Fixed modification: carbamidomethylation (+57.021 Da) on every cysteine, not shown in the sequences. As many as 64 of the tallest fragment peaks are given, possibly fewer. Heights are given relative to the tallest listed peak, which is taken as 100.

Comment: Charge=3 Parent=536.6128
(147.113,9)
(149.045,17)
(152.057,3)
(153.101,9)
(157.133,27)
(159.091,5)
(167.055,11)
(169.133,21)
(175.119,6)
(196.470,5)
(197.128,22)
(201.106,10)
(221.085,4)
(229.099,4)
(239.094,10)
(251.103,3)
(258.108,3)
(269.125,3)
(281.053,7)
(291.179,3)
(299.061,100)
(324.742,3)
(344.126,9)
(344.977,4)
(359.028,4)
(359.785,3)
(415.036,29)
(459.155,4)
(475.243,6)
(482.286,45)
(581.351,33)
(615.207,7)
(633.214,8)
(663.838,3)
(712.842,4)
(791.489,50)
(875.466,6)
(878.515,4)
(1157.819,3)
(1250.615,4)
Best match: ALPMDDSSPIVGHIR 90%
Theoretical neutral mass: 1606.8137 Da; Matched intensity: 37%; Backbone bonds with an ion: 5 of 14; Protein: Coatomer subunit beta (copb-1, Q9TYL9); Taxon: Caenorhabditis elegans; Measured neutral mass: 1606.817 Da
Ions assigned:
- 157.133: a2
- 175.119: y1
- 291.179: y5^2
- 344.126: PMD internal
- 459.155: PMDD internal
- 482.286: y4
- 581.351: y5
- 633.214: PMDDSS internal
- 791.489: y7
- 878.515: y8

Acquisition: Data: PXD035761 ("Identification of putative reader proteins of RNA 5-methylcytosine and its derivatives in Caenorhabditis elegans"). The sample material stems from Caenorhabditis elegans. Experimental condition: material: whole worm lysate, RNA bait pulldown; time: gravid adult; medium: NGM plates with E. coli HB101. Digest: trypsin. Data were collected on Q Exactive. Peaks come from MaxQuant's processed lists, in which most multiply charged fragments are given as 1+.